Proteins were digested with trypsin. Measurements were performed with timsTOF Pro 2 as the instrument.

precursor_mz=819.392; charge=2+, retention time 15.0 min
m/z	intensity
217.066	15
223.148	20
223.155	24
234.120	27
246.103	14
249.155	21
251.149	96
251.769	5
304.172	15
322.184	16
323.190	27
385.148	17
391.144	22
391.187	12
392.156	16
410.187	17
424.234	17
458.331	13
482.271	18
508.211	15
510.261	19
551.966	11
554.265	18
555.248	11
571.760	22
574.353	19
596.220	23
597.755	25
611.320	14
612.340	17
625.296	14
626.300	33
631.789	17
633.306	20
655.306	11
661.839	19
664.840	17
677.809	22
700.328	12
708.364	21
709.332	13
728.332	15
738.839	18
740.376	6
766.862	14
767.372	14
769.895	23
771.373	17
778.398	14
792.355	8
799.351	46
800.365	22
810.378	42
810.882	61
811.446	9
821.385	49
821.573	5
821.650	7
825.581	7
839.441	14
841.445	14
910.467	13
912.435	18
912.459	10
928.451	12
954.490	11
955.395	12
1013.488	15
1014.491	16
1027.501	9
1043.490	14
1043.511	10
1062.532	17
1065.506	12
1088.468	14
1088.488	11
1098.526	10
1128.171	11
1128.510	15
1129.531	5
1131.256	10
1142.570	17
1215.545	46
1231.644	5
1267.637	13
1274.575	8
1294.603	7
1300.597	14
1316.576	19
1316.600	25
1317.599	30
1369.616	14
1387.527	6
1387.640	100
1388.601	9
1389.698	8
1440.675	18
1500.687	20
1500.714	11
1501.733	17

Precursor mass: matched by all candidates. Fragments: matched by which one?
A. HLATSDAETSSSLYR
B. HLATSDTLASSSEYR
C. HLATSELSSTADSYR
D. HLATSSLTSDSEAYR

Answer B: HLATSDTLASSSEYR. Number of matched b and y ions: 11 for A, 17 for B, 13 for C and 12 for D.

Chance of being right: 99%
Fragment matches:
223.16 → a2+
251.15 → b2+
304.17 → b3-H2O+
322.18 → b3+
391.14 → internal SSSE
482.27 → a5+
510.26 → b5+
554.27 → y4+
625.30 → b6+
728.33 → y6+
799.35 → y7+
810.38 → prec-H2O++
810.88 → prec-NH3++
839.44 → b8+
910.47 → b9+
912.44 → y8+
1013.49 → y9+
1014.49 → y9+ 13C
1128.51 → y10+
1215.55 → y11+
1300.60 → b13+
1316.60 → y12+
1317.60 → y12+ 13C
1369.62 → y13-H2O+
1387.64 → y13+
1500.71 → y14+